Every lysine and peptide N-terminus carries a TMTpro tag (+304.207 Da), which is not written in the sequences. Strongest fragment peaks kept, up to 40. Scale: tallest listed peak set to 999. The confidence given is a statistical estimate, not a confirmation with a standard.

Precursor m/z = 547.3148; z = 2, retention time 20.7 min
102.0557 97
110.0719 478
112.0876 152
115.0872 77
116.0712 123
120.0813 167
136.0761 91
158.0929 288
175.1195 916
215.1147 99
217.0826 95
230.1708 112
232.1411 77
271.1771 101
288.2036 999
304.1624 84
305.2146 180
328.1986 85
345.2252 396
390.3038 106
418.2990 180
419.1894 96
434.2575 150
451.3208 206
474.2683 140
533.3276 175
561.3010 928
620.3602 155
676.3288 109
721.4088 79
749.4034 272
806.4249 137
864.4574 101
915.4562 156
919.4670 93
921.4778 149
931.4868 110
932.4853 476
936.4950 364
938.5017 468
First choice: LDSELGR (99%)
Modifications: only the fixed ones; Mass error: +4.6 ppm; Backbone bonds with an ion: 6 of 6; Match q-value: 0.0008; Protein: Gamma-tubulin complex component 2 (Tubgcp2, Q921G8); Location: 771-777; Organism: Mus musculus; Precursor neutral mass: 1092.615 Da
Fragment assignments:
102.0557 97 immonium E
110.0719 478 ?
112.0876 152 immonium R-NH3
115.0872 77 ?
116.0712 123 ?
120.0813 167 ?
136.0761 91 ?
158.0929 288 y1-NH3
175.1195 916 y1
215.1147 99 y2-NH3
217.0826 95 internal-SE
230.1708 112 ?
232.1411 77 y2
271.1771 101 ?
288.2036 999 ?
304.1624 84 ?
305.2146 180 cleaved tag
328.1986 85 y3-NH3
345.2252 396 y3
390.3038 106 a1
418.2990 180 b1
419.1894 96 ?
434.2575 150 ?
451.3208 206 ?
474.2683 140 y4
533.3276 175 b2
561.3010 928 y5
620.3602 155 b3
676.3288 109 y6
721.4088 79 a4
749.4034 272 b4
806.4249 137 ?
864.4574 101 ?
915.4562 156 ?
919.4670 93 ?
921.4778 149 ?
931.4868 110 ?
932.4853 476 ?
936.4950 364 ?
938.5017 468 ?

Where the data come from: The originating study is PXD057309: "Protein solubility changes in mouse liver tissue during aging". Sampled organism(s): Mus musculus. Conditions of this sample: run type: fraction series; material: liver; fraction: 22. For digestion, trypsin was used. The spectra come from Orbitrap Exploris 480, and fragmentation was by HCD.